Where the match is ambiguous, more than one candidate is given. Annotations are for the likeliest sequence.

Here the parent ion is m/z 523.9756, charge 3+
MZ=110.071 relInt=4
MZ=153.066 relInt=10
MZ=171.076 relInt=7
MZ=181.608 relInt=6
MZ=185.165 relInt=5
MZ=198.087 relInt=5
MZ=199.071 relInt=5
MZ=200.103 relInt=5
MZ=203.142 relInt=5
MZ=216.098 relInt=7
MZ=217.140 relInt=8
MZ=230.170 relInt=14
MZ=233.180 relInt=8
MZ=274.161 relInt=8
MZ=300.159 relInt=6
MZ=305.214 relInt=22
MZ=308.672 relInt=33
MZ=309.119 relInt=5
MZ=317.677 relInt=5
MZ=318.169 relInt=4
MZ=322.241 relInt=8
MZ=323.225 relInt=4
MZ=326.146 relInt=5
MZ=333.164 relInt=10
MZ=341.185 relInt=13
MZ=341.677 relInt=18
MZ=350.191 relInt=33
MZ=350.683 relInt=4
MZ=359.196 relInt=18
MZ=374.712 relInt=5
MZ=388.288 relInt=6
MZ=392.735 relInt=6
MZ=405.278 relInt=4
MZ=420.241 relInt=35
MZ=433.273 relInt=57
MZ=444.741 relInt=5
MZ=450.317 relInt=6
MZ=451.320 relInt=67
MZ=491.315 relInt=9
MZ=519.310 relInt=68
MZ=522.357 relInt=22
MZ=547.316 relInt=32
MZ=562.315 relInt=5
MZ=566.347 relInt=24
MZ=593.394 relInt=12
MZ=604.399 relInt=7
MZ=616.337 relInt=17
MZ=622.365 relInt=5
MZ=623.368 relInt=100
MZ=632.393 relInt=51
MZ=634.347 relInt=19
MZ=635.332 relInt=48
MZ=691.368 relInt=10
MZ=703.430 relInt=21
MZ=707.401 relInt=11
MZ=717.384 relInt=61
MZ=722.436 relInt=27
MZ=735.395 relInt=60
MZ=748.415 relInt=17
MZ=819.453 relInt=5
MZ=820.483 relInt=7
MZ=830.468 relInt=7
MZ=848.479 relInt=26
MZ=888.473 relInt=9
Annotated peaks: y(1) +K[TMTpro] 451.320, y(2) +A 522.357, y(3) +A 593.394, b(1) +[TMTpro]-Q 433.273, b(3) +SD 635.332, b(4) +L 748.415, b(5) +A 819.453, b(6)-H2O 888.473, a(1) 405.278, tag ion 305.214
Best hit: [TMTpro]-QSDLASAAAK[TMTpro], firm, 98%
Elemental formula: C55[13C]14H118N14[15N]4O22
Residues whose order the peaks leave open: S2-D3, S6-A7
Another precursor seems to contribute: [TMTpro]-QNSTLVGDK[TMTpro], 3+, precursor 523.97. Ions: b(2) 547.316, y(2) 566.347, y(3) 623.368, b(3) 634.347, y(4) 722.436, b(4) 735.395, b(5) 848.479

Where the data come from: The biological material was derived from Homo sapiens. Sample details: material: Merkel cell carcinoma cells. Peptides were produced with trypsin as the protease. Which instrument and fragmentation? Orbitrap Eclipse and HCD.